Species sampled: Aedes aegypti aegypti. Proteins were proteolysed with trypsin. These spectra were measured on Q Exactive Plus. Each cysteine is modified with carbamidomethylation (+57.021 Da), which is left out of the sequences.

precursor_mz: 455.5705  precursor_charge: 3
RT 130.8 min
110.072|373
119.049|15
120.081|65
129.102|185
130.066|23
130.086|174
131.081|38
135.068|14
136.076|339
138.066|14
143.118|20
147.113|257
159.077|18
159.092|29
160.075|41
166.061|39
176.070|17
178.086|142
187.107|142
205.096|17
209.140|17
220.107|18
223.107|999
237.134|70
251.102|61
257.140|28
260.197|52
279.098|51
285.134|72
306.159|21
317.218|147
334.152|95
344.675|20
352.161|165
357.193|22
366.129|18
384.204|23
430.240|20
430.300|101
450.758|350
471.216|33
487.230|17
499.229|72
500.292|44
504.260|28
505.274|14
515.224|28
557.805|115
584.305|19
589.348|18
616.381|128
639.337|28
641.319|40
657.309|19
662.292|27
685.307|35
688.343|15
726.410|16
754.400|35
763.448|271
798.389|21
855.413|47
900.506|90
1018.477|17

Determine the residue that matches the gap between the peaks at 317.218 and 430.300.
The residue matching the gap of 113.082 is leucine or isoleucine (L/I), residue mass 113.084.

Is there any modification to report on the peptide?
Nope.

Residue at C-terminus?
Lysine, i.e. K.

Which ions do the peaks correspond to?
147.113 is y1 +K | 260.197 is y2 +L | 317.218 is y3 +G | 430.300 is y4 +L | 616.381 is y5 +W | 763.448 is y6 +F | 900.506 is y7 +H | 450.758 is y7(2+) | 500.292 is y8(2+) +V | 557.805 is y9(2+) +D | 639.337 is y10(2+) +Y | 251.102 is b2 +SY | 366.129 is b3 +D | 129.102 is y1-18 | 130.086 is y1-17 | 223.107 is a2 | 209.140 is VH-28 internal | 237.134 is VH internal | 257.140 is HF-28 internal | 279.098 is YD internal | 285.134 is HF internal | 306.159 is FW-28 internal | 334.152 is FW internal | 352.161 is DVH internal | 357.193 is WLG internal | 384.204 is VHF internal | 471.216 is HFW internal | 499.229 is DVHF internal | 504.260 is FWLG internal | 515.224 is YDVH internal | 110.072 is Imm-H | 120.081 is Imm-F | 136.076 is Imm-Y | 159.092 is Imm-W

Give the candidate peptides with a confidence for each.
  SYDVHFWLGLK (prob. 99%)